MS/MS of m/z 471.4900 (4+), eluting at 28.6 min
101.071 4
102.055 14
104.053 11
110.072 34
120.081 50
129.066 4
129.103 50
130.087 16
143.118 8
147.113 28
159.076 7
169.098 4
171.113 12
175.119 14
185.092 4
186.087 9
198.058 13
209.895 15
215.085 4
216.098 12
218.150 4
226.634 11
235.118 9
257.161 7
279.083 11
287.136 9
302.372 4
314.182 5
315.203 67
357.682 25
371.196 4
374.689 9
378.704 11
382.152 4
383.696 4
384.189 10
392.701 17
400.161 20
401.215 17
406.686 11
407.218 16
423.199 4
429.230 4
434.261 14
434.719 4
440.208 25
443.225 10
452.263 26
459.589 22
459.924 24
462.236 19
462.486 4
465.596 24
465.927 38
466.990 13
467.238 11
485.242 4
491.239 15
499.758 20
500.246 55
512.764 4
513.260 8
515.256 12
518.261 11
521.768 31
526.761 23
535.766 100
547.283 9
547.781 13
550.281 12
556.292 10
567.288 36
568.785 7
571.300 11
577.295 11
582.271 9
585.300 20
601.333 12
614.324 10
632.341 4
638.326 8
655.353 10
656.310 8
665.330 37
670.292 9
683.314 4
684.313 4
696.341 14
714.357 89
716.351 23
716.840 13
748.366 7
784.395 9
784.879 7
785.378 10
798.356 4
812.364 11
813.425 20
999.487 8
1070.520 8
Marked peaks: y1 at 147.113, y2 at 218.150, y3 at 315.203, y4 at 452.263, y4++ at 226.634, y5 at 567.288, y6 at 714.357, y6++ at 357.682, y7 at 813.425, y7++ at 407.218, y10++ at 499.758, y11++ at 550.281, b6 at 655.353, b7 at 784.395, b7++ at 392.701, b8++ at 443.225, b10 at 999.487, b10++ at 500.246, b11 at 1070.520, b11++ at 535.766, b12++ at 585.300, b14++ at 716.351, b15++ at 784.879, y1-H2O at 129.103, y1-NH3 at 130.087, y6-H2O at 696.341, y9-H2O++ at 462.236, b6-NH3 at 638.326, b7-H2O++ at 383.696, b7-NH3++ at 384.189, b10-H2O++ at 491.239, b11-H2O++ at 526.761, parent-H2O++++ at 466.990, parent-NH3++++ at 467.238, internal GA-CO at 101.071, internal GA at 129.066, internal AV-CO at 143.118, internal TG at 159.076, internal PA at 169.098, internal AV at 171.113, internal PS at 185.092, internal GGA at 186.087, internal TGG at 216.098, internal HP at 235.118, internal TGGA at 287.136, internal FDH at 400.161, Imm-E at 102.055, Imm-H at 110.072, Imm-F at 120.081, b15++ M+1 at 785.378
Putative peptide: KRGPSEETGGAVFDHPAK
Probability correct: 99%
Elemental formula: C81H127N25O27
Calculated monoisotopic mass: 1881.9333 Da
Mass error: -1.3 ppm
Protein's organism: Homo sapiens
Order not shown by the fragments: K1-E6

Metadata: Sample origin: Homo sapiens. Sample conditions: material: cultured breast cancer cells. Cleaved with trypsin. The peptide ions were fragmented by HCD.